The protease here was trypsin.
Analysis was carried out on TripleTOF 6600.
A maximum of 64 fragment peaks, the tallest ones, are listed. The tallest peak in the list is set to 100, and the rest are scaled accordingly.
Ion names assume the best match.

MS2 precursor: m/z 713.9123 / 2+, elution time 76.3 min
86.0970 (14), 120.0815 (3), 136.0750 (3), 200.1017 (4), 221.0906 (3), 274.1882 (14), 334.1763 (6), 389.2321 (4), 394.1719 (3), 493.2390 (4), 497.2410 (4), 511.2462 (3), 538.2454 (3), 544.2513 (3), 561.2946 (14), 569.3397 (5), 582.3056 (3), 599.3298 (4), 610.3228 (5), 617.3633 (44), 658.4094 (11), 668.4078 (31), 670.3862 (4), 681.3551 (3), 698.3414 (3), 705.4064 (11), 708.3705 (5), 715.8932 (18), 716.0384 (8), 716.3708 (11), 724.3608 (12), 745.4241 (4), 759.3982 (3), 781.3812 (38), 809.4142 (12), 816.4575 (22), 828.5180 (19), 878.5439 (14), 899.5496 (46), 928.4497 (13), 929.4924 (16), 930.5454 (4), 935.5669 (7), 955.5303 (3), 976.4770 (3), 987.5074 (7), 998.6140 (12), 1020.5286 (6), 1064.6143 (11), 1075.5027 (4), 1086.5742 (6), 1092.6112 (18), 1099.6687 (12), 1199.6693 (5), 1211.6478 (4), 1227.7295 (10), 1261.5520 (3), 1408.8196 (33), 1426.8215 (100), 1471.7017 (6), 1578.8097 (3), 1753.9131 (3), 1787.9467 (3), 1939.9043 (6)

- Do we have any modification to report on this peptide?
  No, none to report.

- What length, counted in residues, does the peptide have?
  15 amino acid residues.

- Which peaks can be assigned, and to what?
  - 389.2321: y3 +IEK
- 658.4094: y6 +GIV
- 828.5180: y8 +GL
- 899.5496: y9 +A
- 998.6140: y10 +V
- 1099.6687: y11 +T
- 1227.7295: y13 +GA
- 200.1017: b2 +QA
- 511.2462: b6-NH3
- 809.4142: b10-NH3
- 705.4064: parent-NH3++
- 1426.8215: parent
- 86.0970: Imm-L/I

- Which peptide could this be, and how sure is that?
  QAGATVAGLGIVIEK (99%)
Probably co-isolated: GYIYIAQPPLYK, charge 2, m/z 713.39; its peaks: b2 221.0906, b3 334.1763, b5 610.3228, y5 617.3633, b6 681.3551, y6 745.4241, y7 816.4575